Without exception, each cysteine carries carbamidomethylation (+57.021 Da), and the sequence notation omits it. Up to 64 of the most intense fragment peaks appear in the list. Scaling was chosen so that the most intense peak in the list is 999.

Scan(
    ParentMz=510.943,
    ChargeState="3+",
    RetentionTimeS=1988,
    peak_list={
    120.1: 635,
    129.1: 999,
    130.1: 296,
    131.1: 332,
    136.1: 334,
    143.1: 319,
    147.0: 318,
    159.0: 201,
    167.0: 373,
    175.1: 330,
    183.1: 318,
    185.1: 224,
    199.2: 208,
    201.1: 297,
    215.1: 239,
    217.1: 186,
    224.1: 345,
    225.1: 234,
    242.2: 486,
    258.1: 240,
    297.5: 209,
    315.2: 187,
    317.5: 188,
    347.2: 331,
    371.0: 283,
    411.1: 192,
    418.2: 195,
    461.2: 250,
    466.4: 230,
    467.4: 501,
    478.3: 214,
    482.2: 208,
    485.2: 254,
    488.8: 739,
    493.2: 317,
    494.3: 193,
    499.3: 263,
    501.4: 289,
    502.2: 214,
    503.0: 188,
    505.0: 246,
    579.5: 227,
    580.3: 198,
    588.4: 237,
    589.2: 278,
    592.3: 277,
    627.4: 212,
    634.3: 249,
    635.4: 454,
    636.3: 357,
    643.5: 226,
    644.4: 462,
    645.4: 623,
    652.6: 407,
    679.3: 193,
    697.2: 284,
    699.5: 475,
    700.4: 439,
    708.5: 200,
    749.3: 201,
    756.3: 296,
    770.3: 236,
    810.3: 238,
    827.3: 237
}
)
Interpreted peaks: y1 at 175.1; y3 at 418.2; y5 at 634.3; y6 at 749.3; y10(2+) at 589.2; y11(2+) at 645.4; b2 at 242.2; b9(2+) at 493.2; b4-NH3 at 466.4; precursor-H2O(3+) at 505.0
Possible peptides:
1. LQLKADLDSEKDR, 98%
PTMs: none
Monoisotopic mass: 1529.8049 Da
Intensity explained: 16%
From protein: Uncharacterized protein (A0A913WWE5)
Organism: Exaiptasia diaphana
Neutral mass: 1529.807 Da
Order not fixed by the main ion series: L1-Q2, K4-L7, K11-D12

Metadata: Organism of origin: Exaiptasia diaphana. Sample details: material: host tissue fraction (symbionts removed). Protein cleavage by trypsin. Run on Orbitrap Fusion Lumos, fragmented with HCD. MS2 resolution: low (0.5 m/z tolerance).